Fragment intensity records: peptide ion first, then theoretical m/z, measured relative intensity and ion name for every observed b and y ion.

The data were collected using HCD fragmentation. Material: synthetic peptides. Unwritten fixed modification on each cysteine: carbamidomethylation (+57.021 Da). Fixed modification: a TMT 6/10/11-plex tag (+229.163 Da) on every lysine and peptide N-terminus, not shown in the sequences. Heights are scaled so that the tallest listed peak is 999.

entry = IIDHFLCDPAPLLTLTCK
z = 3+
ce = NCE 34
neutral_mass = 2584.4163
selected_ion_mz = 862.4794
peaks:
622.321 = 999 <b(8)++>
851.486 = 480 <y(5)>
637.354 = 370 <y(3)>
706.366 = 370 <b(10)++>
1174.707 = 340 <y(8)>
428.250 = 330 <b(5)++>
354.716 = 280 <b(4)++>
571.365 = 250 <b(3)>
708.424 = 240 <b(4)>
1243.634 = 220 <b(8)>
376.276 = 210 <y(1)>
536.306 = 210 <y(2)>
750.438 = 210 <y(4)>
964.570 = 210 <y(6)>
484.792 = 150 <b(6)++>
670.847 = 150 <b(9)++>
1411.724 = 140 <b(10)>
811.434 = 130 <b(12)++>
855.493 = 130 <b(5)>
1342.797 = 130 <y(10)>
587.857 = 120 <y(8)++>
968.577 = 120 <b(6)>
564.807 = 110 <b(7)++>
1245.744 = 70 <y(9)>
754.892 = 60 <b(11)++>
867.976 = 50 <b(13)++>
343.254 = 40 <b(1)>
1077.654 = 40 <y(7)>
1128.607 = 40 <b(7)>
456.338 = 30 <b(2)>

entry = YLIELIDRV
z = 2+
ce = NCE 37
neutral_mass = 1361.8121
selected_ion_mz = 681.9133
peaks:
274.187 = 999 <y(2)>
748.444 = 861 <b(4)>
393.234 = 620 <b(1)>
506.318 = 517 <b(2)>
861.528 = 517 <b(5)>
619.402 = 379 <b(3)>
1089.639 = 310 <b(7)>
615.382 = 276 <y(5)>
970.593 = 276 <y(8)>
623.374 = 241 <b(8)++>
857.509 = 207 <y(7)>
744.425 = 138 <y(6)>
974.612 = 138 <b(6)>
389.214 = 69 <y(3)>
502.298 = 34 <y(4)>

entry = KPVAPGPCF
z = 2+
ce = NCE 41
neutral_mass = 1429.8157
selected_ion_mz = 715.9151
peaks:
587.428 = 999 <b(1)>
427.797 = 430 <b(4)++>
783.549 = 420 <b(3)>
423.170 = 350 <y(3)>
854.586 = 350 <b(4)>
577.244 = 310 <y(5)>
326.117 = 280 <y(2)>
504.834 = 270 <b(6)++>
684.481 = 140 <b(2)>
480.191 = 120 <y(4)>
1008.661 = 100 <b(6)>
648.281 = 60 <y(6)>
476.323 = 50 <b(5)++>
166.086 = 20 <y(1)>
844.402 = 20 <y(8)>
633.376 = 10 <b(8)++>
951.639 = 10 <b(5)>

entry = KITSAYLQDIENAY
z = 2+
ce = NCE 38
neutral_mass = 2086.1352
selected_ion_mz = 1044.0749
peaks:
739.935 = 999 <b(9)++>
618.392 = 300 <b(7)++>
682.421 = 180 <b(8)++>
587.428 = 150 <b(1)>
1122.692 = 140 <b(6)>
959.629 = 130 <b(5)>
700.512 = 60 <b(2)>
888.592 = 60 <b(4)>
1235.776 = 60 <b(7)>
1478.862 = 50 <b(9)>
182.081 = 40 <y(1)>
796.477 = 40 <b(10)++>
801.560 = 40 <b(3)>
860.998 = 40 <b(11)++>
253.118 = 30 <y(2)>
1363.835 = 20 <b(8)>
918.019 = 10 <b(12)++>